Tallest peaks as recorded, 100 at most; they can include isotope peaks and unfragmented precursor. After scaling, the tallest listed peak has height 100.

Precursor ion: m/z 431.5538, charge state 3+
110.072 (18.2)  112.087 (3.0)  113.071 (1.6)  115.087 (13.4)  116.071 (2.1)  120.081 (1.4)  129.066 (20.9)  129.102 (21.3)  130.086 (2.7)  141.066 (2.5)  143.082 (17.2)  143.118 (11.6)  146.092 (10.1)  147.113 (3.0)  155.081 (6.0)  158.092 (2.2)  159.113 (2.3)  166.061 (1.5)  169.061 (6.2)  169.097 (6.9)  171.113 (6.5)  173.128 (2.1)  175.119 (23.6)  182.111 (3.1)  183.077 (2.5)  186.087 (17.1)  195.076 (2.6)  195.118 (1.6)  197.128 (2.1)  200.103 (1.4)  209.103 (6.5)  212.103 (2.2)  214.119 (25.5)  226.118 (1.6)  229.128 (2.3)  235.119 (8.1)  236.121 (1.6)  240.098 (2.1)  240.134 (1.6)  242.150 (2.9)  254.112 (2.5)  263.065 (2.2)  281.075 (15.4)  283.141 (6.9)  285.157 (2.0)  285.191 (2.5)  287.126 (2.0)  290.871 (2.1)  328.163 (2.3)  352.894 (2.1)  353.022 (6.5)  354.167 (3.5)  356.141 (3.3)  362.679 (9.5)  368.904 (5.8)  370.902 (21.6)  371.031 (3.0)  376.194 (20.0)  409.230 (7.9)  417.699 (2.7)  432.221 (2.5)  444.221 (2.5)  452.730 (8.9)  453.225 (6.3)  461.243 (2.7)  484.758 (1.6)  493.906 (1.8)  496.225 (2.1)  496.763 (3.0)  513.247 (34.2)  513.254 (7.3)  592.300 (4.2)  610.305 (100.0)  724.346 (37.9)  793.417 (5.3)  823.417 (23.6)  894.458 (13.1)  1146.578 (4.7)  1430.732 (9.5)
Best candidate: AGQAAAVNPHSNR 99%
Modified residues: none
Calculated monoisotopic mass: 1291.6381 Da
Bonds covered: 9 of 12
Neutral mass: 1291.640 Da
Interpreted peaks: 610.305 (y5), 724.346 (y6), 214.119 (int(VN)), 175.119 (y1), 823.417 (y7), 129.066 (b2), 376.194 (y3), 110.072 (Imm-H), 143.082 (int(AA)), 186.087 (int(GQ)), 115.087 (int(AA-CO)), 894.458 (y8), 143.118 (int(AV-CO)), 362.679 (y6 2+), 235.119 (int(PH)), 513.254 (y4), 171.113 (int(AV)), 1146.578 (y11-H2O), 592.300 (y5-H2O), 354.167 (y6-NH3 2+), 112.087 (Imm-R-NH3), 242.150 (int(AAV)), 229.128 (a3), 328.163 (b4), 212.103 (int(NP)), 158.092 (y1-NH3), 240.098 (b3-NH3), 496.225 (y4-NH3), 285.157 (int(AVN)), 236.121 (int(PH) isotope), 200.103 (int(QA))

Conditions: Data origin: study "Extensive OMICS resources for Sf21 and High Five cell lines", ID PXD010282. Organisms in this study: Spodoptera frugiperda and Trichoplusia ni. Sample conditions: strain: Sf21; material: cells; extract: tryptic peptides, high pH reversed-phase prefractionated; method: MaxQuant Andromeda peak list, HCD FTMS. The digestion used trypsin. Note that fragments of known charge are reported as if singly charged.